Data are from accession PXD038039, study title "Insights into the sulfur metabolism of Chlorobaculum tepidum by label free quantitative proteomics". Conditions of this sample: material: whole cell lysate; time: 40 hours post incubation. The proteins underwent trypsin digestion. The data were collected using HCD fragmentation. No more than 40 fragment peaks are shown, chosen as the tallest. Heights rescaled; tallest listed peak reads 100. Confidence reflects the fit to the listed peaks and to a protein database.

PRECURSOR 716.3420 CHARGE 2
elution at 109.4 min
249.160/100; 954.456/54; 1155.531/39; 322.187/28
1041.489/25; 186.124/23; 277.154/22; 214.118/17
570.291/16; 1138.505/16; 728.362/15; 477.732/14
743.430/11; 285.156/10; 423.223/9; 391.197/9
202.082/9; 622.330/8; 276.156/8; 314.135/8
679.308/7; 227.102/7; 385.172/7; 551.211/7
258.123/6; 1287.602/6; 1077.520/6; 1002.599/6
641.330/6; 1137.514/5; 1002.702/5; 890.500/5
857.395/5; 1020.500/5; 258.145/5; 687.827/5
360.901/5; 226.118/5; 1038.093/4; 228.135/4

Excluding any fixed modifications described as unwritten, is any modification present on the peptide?
No modification to report.

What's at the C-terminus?
K = lysine.

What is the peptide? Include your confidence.
* YINSPESAFFEK (0.99)

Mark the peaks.
249.160,a2
954.456,y8
1155.531,y10
1041.489,y9
277.154,b2
570.291,y4
728.362,y6
477.732,y8²⁺
423.223,y3
391.197,b3
202.082,int. NS
276.156,y2
314.135,int. SPE
679.308,int. PESAFF
227.102,int. PE
385.172,int. PESA
641.330,y5
1137.514,y10-H2O
258.145,y2-H2O
228.135,int. IN